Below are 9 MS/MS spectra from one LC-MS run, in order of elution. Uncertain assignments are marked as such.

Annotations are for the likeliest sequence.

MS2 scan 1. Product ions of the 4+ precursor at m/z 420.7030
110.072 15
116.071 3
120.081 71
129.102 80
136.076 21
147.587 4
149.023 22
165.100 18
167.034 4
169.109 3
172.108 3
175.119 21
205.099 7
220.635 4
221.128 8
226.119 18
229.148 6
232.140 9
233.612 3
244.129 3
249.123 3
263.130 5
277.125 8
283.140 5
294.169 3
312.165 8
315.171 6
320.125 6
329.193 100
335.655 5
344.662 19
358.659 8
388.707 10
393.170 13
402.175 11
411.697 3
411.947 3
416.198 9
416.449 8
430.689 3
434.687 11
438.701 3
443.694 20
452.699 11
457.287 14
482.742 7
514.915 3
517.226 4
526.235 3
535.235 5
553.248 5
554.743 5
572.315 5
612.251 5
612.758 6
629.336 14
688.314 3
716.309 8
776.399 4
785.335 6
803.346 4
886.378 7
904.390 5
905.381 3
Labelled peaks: y3 at 329.19; imm(F) at 120.08; y1 at 175.12; imm(Y) at 136.08; b8-H2O(2+) at 443.69; y3(2+) at 165.10; imm(H) at 110.07; y4 at 457.29; y6 at 629.34; b7-H2O(2+) at 393.17; b8(2+) at 452.70; b7(2+) at 402.18; y7(2+) at 388.71; y2 at 232.14; precursor-H2O(4+) at 416.20; b6(2+) at 358.66; b6 at 716.31; internal TF-CO at 221.13; precursor-NH3(4+) at 416.45; y3-NH3 at 312.17; b5(2+) at 277.13; b3(2+) at 205.10; b8-H2O at 886.38; y9(2+) at 482.74; y6(2+) at 315.17; b7-H2O at 785.34; internal FGD at 320.13; b11(2+) 13C at 612.76; y4(2+) at 229.15; b10(2+) at 554.74; y5 at 572.32; b11(2+) at 612.25; b8 at 904.39; b5 at 553.25; b5-H2O at 535.24; b2(2+) at 147.59; y7 at 776.40; b7 at 803.35; b9-H2O(2+) at 517.23; y4-NH3(2+) at 220.64; b2 at 294.17; internal DK at 244.13; b9(2+) at 526.24; b4(2+) at 233.61; a6 at 688.31; internal TF at 249.12; y14(3+) at 514.92
Sequences that fit: {"HRDGSYSTFGDKPGR": "99%"}
Error: +1.0 ppm
Share of listed intensity explained: 73%
Order not fixed by the main ion series: none

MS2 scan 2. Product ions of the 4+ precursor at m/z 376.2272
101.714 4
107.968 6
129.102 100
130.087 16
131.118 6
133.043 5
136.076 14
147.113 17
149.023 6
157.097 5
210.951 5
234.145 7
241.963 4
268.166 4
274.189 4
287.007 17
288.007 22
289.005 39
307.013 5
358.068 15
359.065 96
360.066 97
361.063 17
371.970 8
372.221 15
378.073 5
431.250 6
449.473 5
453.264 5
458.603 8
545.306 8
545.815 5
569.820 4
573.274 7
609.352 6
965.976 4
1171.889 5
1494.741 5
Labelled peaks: y1-H2O at 129.10; y1 at 147.11; y1-NH3 at 130.09; precursor-NH3(4+) 13C at 372.22; precursor-NH3(4+) at 371.97; y9(2+) at 545.31; y12(3+) at 458.60; y2 at 234.15; y10(2+) at 609.35; y7(2+) at 431.25; b10-NH3(2+) at 569.82; b3-NH3 at 268.17
Sequences that fit: {"KGVKVENRPFLSK": "90%"}
Error: +1.4 ppm
Share of listed intensity explained: 33%
Order not fixed by the main ion series: G2-V3, V5-E6, N7-L11

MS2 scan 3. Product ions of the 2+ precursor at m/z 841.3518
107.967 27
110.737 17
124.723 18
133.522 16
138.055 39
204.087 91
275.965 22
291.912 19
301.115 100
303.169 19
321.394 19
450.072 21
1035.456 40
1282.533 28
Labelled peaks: b3 at 301.12; y9 at 1035.46; y11 at 1282.53
Sequences that fit: {"NDAVC[Carbamidomethyl]SPVDGSC[Carbamidomethyl]IC[Carbamidomethyl]K": "60%"}

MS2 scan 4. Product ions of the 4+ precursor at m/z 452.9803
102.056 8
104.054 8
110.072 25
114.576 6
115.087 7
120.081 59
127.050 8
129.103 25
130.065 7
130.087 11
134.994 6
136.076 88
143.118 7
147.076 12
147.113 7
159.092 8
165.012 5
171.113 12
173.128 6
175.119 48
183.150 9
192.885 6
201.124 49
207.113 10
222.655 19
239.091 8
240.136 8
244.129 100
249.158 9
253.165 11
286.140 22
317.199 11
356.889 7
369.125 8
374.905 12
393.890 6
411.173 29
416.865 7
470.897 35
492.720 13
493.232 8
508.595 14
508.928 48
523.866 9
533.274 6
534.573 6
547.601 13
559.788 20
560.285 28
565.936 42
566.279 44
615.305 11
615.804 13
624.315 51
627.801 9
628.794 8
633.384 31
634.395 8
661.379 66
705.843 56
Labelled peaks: imm(Y) at 136.08; y10(2+) at 705.84; y9(2+) at 624.32; y1 at 175.12; y13(3+) at 565.94; y10(3+) at 470.90; y8(2+) 13C at 560.29; b3 at 286.14; y8(2+) at 559.79; y3(2+) at 222.66; y11(3+) at 508.60; y9-NH3(2+) at 615.80; b2 at 171.11; y9-H2O(2+) at 615.31; imm(M) at 104.05; imm(E) at 102.06; a2 at 143.12
Sequences that fit: {"LGDLYEEEMRELRR": "95%"}
Error: +1.9 ppm
Share of listed intensity explained: 39%
Order not fixed by the main ion series: E7-E11, L12-R13

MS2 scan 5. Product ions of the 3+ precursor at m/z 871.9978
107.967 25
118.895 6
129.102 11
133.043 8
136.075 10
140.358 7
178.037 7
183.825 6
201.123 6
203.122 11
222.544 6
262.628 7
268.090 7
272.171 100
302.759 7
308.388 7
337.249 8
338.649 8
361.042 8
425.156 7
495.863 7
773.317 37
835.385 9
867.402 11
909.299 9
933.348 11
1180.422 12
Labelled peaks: y2 at 272.17; y6 at 773.32; y9 at 1180.42; a2 at 203.12; y7 at 933.35; b7 at 909.30; imm(C(cam)) at 133.04; internal TV at 201.12
Sequences that fit: {"MVC[Carbamidomethyl]DC[Carbamidomethyl]ENPTVDLSC[Carbamidomethyl]C[Carbamidomethyl]PEC[Carbamidomethyl]DPR": "90%"}
Error: -0.6 ppm
Share of listed intensity explained: 54%
Order not fixed by the main ion series: M1-N7, P8-L12, S13-C14, P16-D19, P20-R21

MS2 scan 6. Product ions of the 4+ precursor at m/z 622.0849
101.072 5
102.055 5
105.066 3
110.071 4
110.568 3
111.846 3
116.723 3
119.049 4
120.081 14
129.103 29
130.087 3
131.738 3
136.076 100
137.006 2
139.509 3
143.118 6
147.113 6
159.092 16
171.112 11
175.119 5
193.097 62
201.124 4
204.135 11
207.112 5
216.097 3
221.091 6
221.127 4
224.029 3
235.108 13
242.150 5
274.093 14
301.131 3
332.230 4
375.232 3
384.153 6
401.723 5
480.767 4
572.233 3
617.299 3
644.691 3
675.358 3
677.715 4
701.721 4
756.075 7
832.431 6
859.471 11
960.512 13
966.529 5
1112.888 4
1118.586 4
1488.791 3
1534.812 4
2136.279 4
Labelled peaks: imm(Y) at 136.08; a2 at 193.10; y1-H2O at 129.10; imm(W) at 159.09; y8 at 960.51; internal YA at 235.11; y7 at 859.47; y2 at 204.14; internal AV at 171.11; b2 at 221.09; y1 at 147.11; internal AV-CO at 143.12; b3 at 384.15; internal YA-CO at 207.11; internal AVA at 242.15; y18(2+) at 966.53; internal SI at 201.12; y19(3+) at 677.72; y3 at 332.23; y14 at 1534.81; y8(2+) at 480.77; internal WN at 301.13; y18(3+) at 644.69; y1-NH3 at 130.09
Sequences that fit: {"GYYAVAVVKASDTSITWNNLKGK": "90%"}
Error: +3.7 ppm
Share of listed intensity explained: 72%
Order not fixed by the main ion series: G1-Y2, A6-K9, A10-I15, W17-L20

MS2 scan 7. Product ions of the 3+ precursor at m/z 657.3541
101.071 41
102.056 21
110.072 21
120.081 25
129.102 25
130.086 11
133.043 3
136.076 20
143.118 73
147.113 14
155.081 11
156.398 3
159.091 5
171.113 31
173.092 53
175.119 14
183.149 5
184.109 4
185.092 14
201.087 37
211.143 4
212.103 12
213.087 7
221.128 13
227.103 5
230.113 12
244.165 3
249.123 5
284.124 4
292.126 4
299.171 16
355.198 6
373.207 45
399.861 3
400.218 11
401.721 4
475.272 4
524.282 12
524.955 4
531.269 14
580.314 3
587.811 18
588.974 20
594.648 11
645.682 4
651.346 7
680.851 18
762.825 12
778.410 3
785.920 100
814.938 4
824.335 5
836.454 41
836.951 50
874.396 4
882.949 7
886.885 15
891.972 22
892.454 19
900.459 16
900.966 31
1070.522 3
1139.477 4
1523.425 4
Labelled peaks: y14(2+) at 785.92; a2 at 143.12; imm(Q) at 101.07; b2 at 171.11; imm(E) at 102.06; y11(2+) at 587.81; y12(2+) at 680.85; b3 at 299.17; y10(2+) at 531.27; y1 at 175.12; b4 at 400.22; precursor-H2O(3+) at 651.35; imm(W) at 159.09; y4 at 475.27; y8-NH3 at 874.40
Sequences that fit: {"GLQTPLWIGLASEEGSRR": "90%"}
Error: +1.2 ppm
Share of listed intensity explained: 36%
Order not fixed by the main ion series: G1-L2, P5-L6, G9-E14, G15-R17

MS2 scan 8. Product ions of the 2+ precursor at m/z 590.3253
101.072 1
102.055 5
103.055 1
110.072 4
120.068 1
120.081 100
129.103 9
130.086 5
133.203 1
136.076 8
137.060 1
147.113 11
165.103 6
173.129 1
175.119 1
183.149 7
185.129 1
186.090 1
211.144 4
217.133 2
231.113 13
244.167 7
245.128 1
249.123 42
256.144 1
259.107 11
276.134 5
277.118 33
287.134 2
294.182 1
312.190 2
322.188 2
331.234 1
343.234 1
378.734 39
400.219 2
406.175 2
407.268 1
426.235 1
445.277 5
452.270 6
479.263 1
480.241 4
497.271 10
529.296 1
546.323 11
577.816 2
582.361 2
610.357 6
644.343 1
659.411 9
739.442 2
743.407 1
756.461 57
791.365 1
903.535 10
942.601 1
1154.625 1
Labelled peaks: imm(F) at 120.08; y7 at 756.46; a2 at 249.12; y7(2+) at 378.73; b2 at 277.12; y5 at 546.32; b2-H2O at 259.11; y1 at 147.11; internal PLTNA at 497.27; y8 at 903.54; y6 at 659.41; y1-H2O at 129.10; internal PL-CO at 183.15; internal PLTNAI at 610.36; y8(2+) at 452.27; y1-NH3 at 130.09; a1 at 102.06; y4 at 445.28; internal PL at 211.14; internal PLT at 312.19; internal TNA at 287.13; b3-H2O at 406.18; internal LTNA at 400.22; internal FP-CO at 217.13; internal PLTN at 426.24; internal FP at 245.13; internal PLT-H2O at 294.18; y3 at 331.23; internal AI at 185.13; y5-NH3 at 529.30
Sequences that fit: {"EFFPLTNAIK": "99%"}
Error: +2.1 ppm
Share of listed intensity explained: 84%
Order not fixed by the main ion series: E1-F2, A8-I9

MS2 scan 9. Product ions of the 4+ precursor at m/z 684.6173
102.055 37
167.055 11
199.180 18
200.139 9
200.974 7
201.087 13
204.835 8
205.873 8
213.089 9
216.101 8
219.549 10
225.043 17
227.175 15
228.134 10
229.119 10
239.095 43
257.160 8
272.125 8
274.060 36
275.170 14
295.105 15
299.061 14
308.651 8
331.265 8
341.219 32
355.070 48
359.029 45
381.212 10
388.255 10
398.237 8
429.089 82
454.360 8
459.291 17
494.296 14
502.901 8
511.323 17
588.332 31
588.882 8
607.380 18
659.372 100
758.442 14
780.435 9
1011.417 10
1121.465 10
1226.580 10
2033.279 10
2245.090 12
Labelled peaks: y6 at 659.37; imm(E) at 102.06; b3 at 341.22; y5 at 588.33; b6-NH3 at 607.38; a2 at 199.18; y4 at 459.29; b5 at 511.32; b2 at 227.18; y2 at 275.17; b5-NH3 at 494.30; y7 at 758.44; y3 at 388.26; y2-H2O at 257.16; internal AEA at 272.13; internal LNLG at 398.24
Sequences that fit: {"LLNLGLITESQAHTLEDEVAEALQK": "90%"}
Error: +0.4 ppm
Share of listed intensity explained: 41%
Order not fixed by the main ion series: L4-G5, L6-E18, Q24-K25

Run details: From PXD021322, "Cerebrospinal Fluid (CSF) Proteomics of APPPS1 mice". The sample was prepared from Mus musculus. 5 µL CSF denatured in urea/thiourea, reduced with DTT, alkylated with IAA, digested with LysC and trypsin, desalted on C18 StageTips; label-free 270 min nanoLC on 50 cm PepMap C18, Q Exactive top-10 DDA, two technical replicates. The sample: material: cerebrospinal fluid; time: adult. Digestion: trypsin. Acquisition details: instrument Q Exactive, fragmentation HCD.